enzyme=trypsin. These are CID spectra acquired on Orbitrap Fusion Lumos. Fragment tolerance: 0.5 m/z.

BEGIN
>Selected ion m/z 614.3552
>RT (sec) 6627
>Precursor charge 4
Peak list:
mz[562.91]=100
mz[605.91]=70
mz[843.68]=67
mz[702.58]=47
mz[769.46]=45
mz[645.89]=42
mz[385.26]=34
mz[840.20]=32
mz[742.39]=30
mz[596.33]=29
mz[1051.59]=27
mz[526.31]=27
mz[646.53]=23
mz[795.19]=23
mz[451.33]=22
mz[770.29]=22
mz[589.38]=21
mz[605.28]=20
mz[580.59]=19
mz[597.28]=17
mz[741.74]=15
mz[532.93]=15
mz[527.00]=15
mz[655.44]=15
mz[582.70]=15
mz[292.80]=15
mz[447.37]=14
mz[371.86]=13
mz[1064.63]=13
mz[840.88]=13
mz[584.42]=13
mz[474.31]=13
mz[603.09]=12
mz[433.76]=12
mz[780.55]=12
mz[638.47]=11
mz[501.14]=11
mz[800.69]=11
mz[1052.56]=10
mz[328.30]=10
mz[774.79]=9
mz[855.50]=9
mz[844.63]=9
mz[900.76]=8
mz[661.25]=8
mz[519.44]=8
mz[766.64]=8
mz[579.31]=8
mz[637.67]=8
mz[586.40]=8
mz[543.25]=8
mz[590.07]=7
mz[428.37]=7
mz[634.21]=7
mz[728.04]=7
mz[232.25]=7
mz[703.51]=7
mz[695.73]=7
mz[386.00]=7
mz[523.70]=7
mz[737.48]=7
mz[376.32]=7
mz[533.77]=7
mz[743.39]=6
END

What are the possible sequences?
[+304.2071]-AAHANPPTLLLPVIHMLEGR (99%)

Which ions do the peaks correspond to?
{"y15^3+": 562.91, "y15^2+": 843.68, "b11^2+": 702.58, "b5": 769.46, "b10^2+": 645.89, "b5^2+": 385.26, "y6": 742.39, "y9": 1051.59, "y9^2+": 526.31, "y14^2+": 795.19, "b5 13C": 770.29, "b9^2+": 589.38, "y5": 605.28, "b8^2+": 532.93, "b4": 655.44, "b3^2+": 292.80, "b2": 447.37, "y6^2+": 371.86, "b8": 1064.63, "b3": 584.42, "y4": 474.31, "b6^2+": 433.76, "b13^2+": 800.69, "y9 13C": 1052.56, "b4^2+": 328.30, "y7": 855.50, "y16^2+": 900.76, "y7^2+": 428.37, "y2": 232.25, "y13-H2O^2+": 737.48, "b1": 376.32, "y6 13C": 743.39}

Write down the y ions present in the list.
y2, y4, y5, y6, y7, y9, y14, y15 and y16.